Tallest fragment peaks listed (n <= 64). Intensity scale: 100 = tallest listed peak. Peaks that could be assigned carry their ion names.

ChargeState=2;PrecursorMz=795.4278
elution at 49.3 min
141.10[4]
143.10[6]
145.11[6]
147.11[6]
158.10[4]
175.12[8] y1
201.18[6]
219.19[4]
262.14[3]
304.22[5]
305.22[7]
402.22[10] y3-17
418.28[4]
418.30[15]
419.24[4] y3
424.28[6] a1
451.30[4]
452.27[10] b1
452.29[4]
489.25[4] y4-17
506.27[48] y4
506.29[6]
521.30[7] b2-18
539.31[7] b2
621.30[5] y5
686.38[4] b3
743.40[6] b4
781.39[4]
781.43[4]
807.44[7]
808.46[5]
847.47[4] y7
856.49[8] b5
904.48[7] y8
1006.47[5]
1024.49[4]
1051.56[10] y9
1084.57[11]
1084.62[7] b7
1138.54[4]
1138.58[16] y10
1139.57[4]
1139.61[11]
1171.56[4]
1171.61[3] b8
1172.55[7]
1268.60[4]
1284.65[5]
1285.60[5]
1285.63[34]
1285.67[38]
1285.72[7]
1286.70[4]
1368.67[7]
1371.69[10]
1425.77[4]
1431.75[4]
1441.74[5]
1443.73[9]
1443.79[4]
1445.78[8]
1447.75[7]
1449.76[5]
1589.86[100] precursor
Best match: (+304.21)-FSFGLLDSPFR
Conf.: 0.99
Formula: C69[13C]7H112N17[15N]O19
Monoisotopic mass: 1588.8556 Da
Precursor mass error: -9.2 ppm
Explained intensity: 47%
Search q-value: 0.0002
Source protein: Structural maintenance of chromosomes flexible hinge domain-containing protein 1 (Smchd1, Q6P5D8)
Taxon: Mus musculus
Observed mass: 1588.841 Da
Order taken from the database: P9-F10

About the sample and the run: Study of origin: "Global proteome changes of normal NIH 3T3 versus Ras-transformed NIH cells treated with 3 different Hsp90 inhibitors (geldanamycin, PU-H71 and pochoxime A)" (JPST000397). The sample derives from Mus musculus. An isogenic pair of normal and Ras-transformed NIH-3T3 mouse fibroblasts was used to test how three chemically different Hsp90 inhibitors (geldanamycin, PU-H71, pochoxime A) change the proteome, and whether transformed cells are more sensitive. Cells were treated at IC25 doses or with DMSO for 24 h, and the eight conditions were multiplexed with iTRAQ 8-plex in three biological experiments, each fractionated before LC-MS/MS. Sample conditions: material: cultured fibroblast cells; time: 24 h treatment; medium: DMEM with 10% fetal bovine serum; mixed in run: normal NIH-3T3 and Ras-transformed NIH-3T3 cells treated with vehicle (DMSO), geldanamycin, PU-H71 or pochoxime A. Proteins were cut into peptides with trypsin. The experiment used TripleTOF 5600 as its mass spectrometer.